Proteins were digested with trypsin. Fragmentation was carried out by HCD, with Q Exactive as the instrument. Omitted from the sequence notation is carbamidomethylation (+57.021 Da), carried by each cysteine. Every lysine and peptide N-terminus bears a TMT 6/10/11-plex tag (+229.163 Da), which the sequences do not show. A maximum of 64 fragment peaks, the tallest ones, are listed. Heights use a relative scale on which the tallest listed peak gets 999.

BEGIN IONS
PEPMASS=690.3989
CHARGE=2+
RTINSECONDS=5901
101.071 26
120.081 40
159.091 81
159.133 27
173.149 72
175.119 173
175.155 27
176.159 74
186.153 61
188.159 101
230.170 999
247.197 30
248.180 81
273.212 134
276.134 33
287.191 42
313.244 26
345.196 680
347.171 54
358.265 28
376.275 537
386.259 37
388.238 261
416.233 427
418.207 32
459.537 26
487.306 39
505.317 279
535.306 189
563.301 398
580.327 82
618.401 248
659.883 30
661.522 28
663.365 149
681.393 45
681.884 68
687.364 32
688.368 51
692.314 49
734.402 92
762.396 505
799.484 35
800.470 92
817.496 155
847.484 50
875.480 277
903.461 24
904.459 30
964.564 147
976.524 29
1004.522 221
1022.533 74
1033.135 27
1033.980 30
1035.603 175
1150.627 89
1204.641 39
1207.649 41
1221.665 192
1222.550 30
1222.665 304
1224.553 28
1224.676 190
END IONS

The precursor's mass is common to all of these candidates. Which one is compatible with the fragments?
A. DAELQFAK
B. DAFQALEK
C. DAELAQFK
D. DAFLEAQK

B fits best.

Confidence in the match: 0.99
Ion assignments:
  101.071 immonium Q
  120.081 immonium F
  230.170 cleaved tag
  276.134 internal FQ
  345.196 b1
  347.171 internal AFQ
  358.265 y1-H2O
  376.275 y1
  388.238 a2
  416.233 b2
  418.207 internal AFQA
  487.306 y2-H2O
  505.317 y2
  535.306 a3
  563.301 b3
  618.401 y3
  681.393 precursor-H2O++
  681.884 precursor-NH3++
  734.402 a5
  762.396 b5
  799.484 y5-H2O
  800.470 y5-NH3
  817.496 y5
  847.484 a6
  875.480 b6
  964.564 y6
  976.524 a7
  1004.522 b7
  1035.603 y7